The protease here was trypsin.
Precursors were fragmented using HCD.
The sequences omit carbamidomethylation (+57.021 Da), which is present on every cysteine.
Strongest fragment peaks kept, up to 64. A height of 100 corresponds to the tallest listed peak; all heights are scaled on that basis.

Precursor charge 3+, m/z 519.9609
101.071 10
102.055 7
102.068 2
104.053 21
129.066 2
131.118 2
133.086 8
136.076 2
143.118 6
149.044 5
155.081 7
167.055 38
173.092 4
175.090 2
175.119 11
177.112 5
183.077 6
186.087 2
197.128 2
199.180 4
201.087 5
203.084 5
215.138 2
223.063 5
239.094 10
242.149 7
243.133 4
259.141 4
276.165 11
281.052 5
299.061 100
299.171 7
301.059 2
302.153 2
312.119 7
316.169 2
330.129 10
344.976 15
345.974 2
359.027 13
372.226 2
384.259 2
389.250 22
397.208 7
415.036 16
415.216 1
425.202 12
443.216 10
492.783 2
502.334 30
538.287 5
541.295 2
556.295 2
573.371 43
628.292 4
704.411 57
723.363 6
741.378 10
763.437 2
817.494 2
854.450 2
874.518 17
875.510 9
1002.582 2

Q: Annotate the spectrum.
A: 175.119 [y1 +R], 276.165 [y2 +T], 389.250 [y3 +L], 502.334 [y4 +L], 573.371 [y5 +A], 704.411 [y6 +M], 817.494 [y7 +I], 874.518 [y8 +G], 1002.582 [y9 +Q], 201.087 [b2 +EA], 330.129 [b3 +E], 443.216 [b4 +I], 556.295 [b5 +I], 741.378 [b7 +QG], 259.141 [y2-NH3], 372.226 [y3-NH3], 492.783 [y9-H2O++], 183.077 [b2-H2O], 312.119 [b3-H2O], 425.202 [b4-H2O], 538.287 [b5-H2O], 723.363 [b7-H2O], 102.055 [a1], 173.092 [a2], 415.216 [a4], 175.090 [int(MA-CO)], 186.087 [int(QG)], 197.128 [int(LT-H2O)], 203.084 [int(MA)], 215.138 [int(LT)], 242.149 [int(IQ)], 243.133 [int(EI)], 299.171 [int(IQG)], 302.153 [int(GIM)], 316.169 [int(IMA)], 101.071 [Q immonium], 104.053 [M immonium]

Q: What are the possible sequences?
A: EAEIIQGIMALLTR
Chance of being right: 99%

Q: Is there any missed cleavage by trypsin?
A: Zero missed sites.

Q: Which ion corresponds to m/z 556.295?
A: m/z 556.295 is assigned as b5, that is, the first 5 residues (EAEII), charge 1+.

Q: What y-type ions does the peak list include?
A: y1, y2, y3, y4, y5, y6, y7, y8 and y9.

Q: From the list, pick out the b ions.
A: b2, b3, b4, b5 and b7.